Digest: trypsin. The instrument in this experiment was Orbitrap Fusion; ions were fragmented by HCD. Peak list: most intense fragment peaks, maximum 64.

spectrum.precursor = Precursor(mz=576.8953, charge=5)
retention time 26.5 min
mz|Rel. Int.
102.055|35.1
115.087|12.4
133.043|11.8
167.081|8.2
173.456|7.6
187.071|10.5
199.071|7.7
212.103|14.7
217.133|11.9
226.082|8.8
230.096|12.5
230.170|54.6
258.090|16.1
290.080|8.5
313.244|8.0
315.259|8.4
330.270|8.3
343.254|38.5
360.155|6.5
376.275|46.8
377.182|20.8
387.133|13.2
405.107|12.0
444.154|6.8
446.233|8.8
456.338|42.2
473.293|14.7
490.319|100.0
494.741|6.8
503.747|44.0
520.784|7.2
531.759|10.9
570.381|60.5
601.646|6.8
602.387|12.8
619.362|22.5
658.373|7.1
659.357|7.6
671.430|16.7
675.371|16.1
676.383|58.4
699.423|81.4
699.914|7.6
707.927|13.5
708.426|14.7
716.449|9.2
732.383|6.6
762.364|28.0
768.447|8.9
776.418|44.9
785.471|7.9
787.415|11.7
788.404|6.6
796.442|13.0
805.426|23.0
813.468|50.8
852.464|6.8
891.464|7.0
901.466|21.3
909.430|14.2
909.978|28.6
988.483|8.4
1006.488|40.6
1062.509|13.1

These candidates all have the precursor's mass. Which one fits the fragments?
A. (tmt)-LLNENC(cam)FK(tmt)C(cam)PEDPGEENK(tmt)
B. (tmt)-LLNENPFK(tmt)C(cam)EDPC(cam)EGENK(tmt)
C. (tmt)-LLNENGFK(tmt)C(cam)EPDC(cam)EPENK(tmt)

Selected: B, (tmt)-LLNENPFK(tmt)C(cam)EDPC(cam)EGENK(tmt).

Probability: 99%
Matched peaks: y2 at 490.319, b4 at 699.423, b3 at 570.381, y4 at 676.383, intact tag at 230.170, b5 at 813.468, y1 at 376.275, b2 at 456.338, int. PFK(tmt)C(cam)ED at 1006.488, b1 at 343.254, immonium E at 102.055, b11++ at 909.978, int. K(tmt)C(cam)ED at 762.364, y5 at 805.426, y3 at 619.362, b11-NH3++ at 901.466, a4 at 671.430, int. PC(cam) at 258.090, int. NP at 212.103, y2-NH3 at 473.293, b8++ 13C at 708.426, b8++ at 707.927, int. PC(cam)E at 387.133, y7 at 1062.509, b5-NH3 at 796.442, int. PFK(tmt) at 602.387, int. PC(cam)-CO at 230.096, int. C(cam)ED at 405.107, immonium C(cam) at 133.043, y5-H2O at 787.415, y7++ at 531.759, int. EG at 187.071, int. C(cam)E at 290.080, a1 at 315.259, a5 at 785.471, y4-NH3 at 659.357, y4-H2O at 658.373, int. PFK(tmt)C(cam)E at 891.464, int. PC(cam)EG at 444.154, b10++ at 852.464, y5-NH3 at 788.404